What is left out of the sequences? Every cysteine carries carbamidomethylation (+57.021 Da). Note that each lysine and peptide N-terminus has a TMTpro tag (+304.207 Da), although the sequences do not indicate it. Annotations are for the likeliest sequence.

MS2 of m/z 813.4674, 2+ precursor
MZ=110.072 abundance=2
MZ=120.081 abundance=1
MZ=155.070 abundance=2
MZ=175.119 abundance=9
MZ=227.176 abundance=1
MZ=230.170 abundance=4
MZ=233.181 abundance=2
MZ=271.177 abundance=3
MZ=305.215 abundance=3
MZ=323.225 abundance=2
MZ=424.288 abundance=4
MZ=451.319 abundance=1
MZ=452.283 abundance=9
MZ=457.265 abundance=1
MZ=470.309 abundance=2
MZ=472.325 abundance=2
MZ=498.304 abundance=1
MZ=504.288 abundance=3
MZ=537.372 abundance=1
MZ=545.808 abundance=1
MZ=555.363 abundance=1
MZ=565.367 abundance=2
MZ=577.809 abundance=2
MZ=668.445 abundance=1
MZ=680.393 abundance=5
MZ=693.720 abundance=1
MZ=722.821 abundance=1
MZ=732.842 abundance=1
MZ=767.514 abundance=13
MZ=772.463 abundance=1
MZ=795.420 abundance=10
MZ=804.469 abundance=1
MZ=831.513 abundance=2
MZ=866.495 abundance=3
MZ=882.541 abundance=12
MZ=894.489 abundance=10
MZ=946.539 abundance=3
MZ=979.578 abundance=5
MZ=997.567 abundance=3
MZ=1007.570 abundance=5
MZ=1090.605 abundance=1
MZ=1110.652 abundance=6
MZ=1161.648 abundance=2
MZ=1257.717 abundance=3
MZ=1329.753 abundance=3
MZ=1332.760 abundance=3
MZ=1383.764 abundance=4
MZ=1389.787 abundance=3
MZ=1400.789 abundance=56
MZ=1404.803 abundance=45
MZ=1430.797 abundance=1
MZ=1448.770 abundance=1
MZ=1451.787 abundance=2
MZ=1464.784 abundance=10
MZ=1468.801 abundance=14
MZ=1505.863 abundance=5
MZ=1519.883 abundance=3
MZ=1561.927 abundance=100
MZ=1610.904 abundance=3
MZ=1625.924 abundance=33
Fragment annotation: 120.081: imm(F), 175.119: y1, 271.177: y2-NH3, 305.215: tag ion, 424.288: a1, 452.283: b1, 472.325: y4, 537.372: a2, 555.363: y5-CH4SO, 565.367: b2, 668.445: y6-CH4SO, 680.393: b3, 767.514: y7-CH4SO, 795.420: b4, 831.513: y7, 866.495: a5, 882.541: y8-CH4SO, 894.489: b5, 946.539: y8, 979.578: a6, 997.567: y9-CH4SO, 1007.570: b6, 1090.605: b7-CH4SO, 1110.652: y10-CH4SO, 1161.648: b8-CH4SO, 1625.924: precursor
Potential peptides:
1. FIDDVIM[Oxidation]AILR [99%]
Modified residues: oxidation on M7
Theoretical neutral mass: 1624.9183 Da
Mass error: +1.2 ppm
Share of listed intensity explained: 34%
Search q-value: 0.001
Protein: L-amino-acid oxidase (PCYOX1L, A0A9F2NGJ7)
Residues: 218-228
Species: Python bivittatus
Measured neutral mass: 1624.920 Da

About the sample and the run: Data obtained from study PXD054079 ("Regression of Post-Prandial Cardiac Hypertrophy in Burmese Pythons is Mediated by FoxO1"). The material is from Python bivittatus. Sample details: material: heart ventricle tissue; mixed: pooled feeding timepoints (TMT multiplex). The protein sample was treated with trypsin for digestion. Acquisition was done on Q Exactive HF-X. The software merged each recognised isotope cluster into one peak at charge 1.